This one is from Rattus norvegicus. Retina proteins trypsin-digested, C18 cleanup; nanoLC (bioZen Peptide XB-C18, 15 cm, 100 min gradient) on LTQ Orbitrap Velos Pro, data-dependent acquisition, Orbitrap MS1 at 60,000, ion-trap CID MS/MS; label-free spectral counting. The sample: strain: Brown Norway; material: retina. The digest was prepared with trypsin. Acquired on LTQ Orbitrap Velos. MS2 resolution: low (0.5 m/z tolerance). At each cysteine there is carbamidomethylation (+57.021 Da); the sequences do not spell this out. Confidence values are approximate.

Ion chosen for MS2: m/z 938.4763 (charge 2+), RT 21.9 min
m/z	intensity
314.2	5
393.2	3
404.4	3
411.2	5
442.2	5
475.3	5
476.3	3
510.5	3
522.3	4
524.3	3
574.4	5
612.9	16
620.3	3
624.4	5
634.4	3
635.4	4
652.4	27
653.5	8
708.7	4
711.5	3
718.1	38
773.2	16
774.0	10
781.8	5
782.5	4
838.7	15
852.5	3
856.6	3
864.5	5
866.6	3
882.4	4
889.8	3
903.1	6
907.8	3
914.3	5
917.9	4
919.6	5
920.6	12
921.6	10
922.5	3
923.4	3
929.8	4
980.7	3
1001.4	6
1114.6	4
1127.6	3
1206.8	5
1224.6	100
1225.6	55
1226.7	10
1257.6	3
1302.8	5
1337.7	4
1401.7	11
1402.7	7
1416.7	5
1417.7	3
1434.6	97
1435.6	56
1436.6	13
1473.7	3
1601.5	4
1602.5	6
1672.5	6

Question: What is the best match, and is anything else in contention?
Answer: AELQPLPGETEHVAEAGK
Certainty: 99%

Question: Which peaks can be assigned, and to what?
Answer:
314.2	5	b3
393.2	3	unknown
404.4	3	y4
411.2	5	unknown
442.2	5	b4
475.3	5	y5
476.3	3	unknown
510.5	3	unknown
522.3	4	b5-NH3
524.3	3	unknown
574.4	5	y6
612.9	16	y12²⁺
620.3	3	unknown
624.4	5	a6
634.4	3	b6-H2O
635.4	4	b6-NH3
652.4	27	b6
653.5	8	b6 M+1
708.7	4	unknown
711.5	3	y7
718.1	38	y14²⁺
773.2	16	unknown
774.0	10	unknown
781.8	5	unknown
782.5	4	unknown
838.7	15	y16²⁺
852.5	3	unknown
856.6	3	unknown
864.5	5	unknown
866.6	3	unknown
882.4	4	unknown
889.8	3	unknown
903.1	6	y17²⁺
907.8	3	unknown
914.3	5	unknown
917.9	4	unknown
919.6	5	unknown
920.6	12	unknown
921.6	10	unknown
922.5	3	unknown
923.4	3	unknown
929.8	4	unknown
980.7	3	unknown
1001.4	6	unknown
1114.6	4	unknown
1127.6	3	y11
1206.8	5	unknown
1224.6	100	y12
1225.6	55	y12 M+1
1226.7	10	unknown
1257.6	3	unknown
1302.8	5	b12
1337.7	4	y13
1401.7	11	b13
1402.7	7	b13 M+1
1416.7	5	y14-H2O
1417.7	3	unknown
1434.6	97	y14
1435.6	56	y14 M+1
1436.6	13	unknown
1473.7	3	unknown
1601.5	4	unknown
1602.5	6	unknown
1672.5	6	unknown

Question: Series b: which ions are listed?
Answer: b3, b4, b6, b12 and b13.

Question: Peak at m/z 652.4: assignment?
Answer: m/z: 652.4 | Ion: b6 | Description: the first 6 residues (AELQPL), charge 1+

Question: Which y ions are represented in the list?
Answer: y4, y5, y6, y7, y11, y12, y13, y14, y16 and y17.

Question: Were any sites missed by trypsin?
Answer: Missed cleavages: none.